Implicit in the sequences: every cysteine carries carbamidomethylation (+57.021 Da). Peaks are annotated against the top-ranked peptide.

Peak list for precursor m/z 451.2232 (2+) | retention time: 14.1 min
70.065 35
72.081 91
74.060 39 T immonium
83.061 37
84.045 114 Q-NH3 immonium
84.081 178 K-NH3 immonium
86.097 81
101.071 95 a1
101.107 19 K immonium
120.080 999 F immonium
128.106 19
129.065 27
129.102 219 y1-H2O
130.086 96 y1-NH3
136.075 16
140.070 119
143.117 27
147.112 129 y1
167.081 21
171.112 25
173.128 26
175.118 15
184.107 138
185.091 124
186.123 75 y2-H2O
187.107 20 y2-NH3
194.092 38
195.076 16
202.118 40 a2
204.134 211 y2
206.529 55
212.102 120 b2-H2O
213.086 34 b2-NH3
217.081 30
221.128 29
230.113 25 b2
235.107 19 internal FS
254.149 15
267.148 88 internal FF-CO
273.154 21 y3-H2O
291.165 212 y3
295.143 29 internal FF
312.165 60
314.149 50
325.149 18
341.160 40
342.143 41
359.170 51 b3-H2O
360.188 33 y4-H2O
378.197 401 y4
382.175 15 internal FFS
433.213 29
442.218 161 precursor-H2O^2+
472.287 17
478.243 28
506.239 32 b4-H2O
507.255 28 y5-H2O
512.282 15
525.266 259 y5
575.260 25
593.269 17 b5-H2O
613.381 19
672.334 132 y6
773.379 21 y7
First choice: QTFFSSGK
How sure: 0.99
Other candidates: none close
Monoisotopic mass: 900.4341 Da
Share of listed intensity explained: 75%
Protein match: Carnitine O-palmitoyltransferase 1, muscle isoform (Cpt1b, Q924X2)
Protein positions: 397-404
Organism: Mus musculus
Measured neutral mass: 900.432 Da
Order not fixed by the main ion series: none

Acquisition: The sample was prepared from Mus musculus. The sample: genotype: wild type; treatment: IgG control pull-down. Peptides were produced with trypsin as the protease. Instrument and fragmentation method: Q Exactive, HCD.